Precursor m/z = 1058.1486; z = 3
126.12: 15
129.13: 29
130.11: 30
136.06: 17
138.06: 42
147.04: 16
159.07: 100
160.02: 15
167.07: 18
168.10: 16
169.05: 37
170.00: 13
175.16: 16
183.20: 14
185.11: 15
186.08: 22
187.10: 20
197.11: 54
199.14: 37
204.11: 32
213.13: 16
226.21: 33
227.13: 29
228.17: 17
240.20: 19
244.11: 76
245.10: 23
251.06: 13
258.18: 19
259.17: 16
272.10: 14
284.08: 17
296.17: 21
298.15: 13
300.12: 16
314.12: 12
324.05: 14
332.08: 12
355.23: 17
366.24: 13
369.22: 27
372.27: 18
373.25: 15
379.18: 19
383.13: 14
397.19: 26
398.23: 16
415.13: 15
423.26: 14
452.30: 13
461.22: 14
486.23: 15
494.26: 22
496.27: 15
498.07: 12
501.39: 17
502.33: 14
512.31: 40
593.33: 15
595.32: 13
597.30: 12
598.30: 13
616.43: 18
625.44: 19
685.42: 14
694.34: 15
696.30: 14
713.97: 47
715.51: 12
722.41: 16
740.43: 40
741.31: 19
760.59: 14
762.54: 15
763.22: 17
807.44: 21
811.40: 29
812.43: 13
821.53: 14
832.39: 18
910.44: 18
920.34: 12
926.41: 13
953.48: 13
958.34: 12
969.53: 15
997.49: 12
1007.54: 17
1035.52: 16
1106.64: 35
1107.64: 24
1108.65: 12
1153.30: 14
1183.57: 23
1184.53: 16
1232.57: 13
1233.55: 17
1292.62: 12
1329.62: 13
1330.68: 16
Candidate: VPVPEGLDLDAWINEPPSDS[Phospho]ESEDEKPK
Est. probability: 60%
Competing matches: VPVPEGLDLDAWINEPPS[Phospho]DSESEDEKPK 30%; VPVPEGLDLDAWINEPPSDSES[Phospho]EDEKPK 5%
The doubt is over which residue is modified.
Protein's organism: Mus musculus
Peak labels (top candidate): y1-18 129.13 | y1-17 130.11 | y1 147.04 | imm W 159.07 | a2 169.05 | b2 197.11 | y2-18 226.21 | y2 244.11 | b3 296.17 | y3-17 355.23 | y3 372.27 | a5 494.26 | y4 501.39 | y5-18 598.30 | y5 616.43 | b14(2+) 760.59 | b8 807.44 | y7 832.39 | a10 1007.54 | b10 1035.52 | b20(2+) or b11 1106.64 | y20(2+) 1183.57 | b12 1292.62 | y12-98 1329.62

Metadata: Organism of origin: Mus musculus. The peptides were measured on Orbitrap Fusion Lumos. Low-resolution MS/MS; allow 0.5 m/z on fragment masses.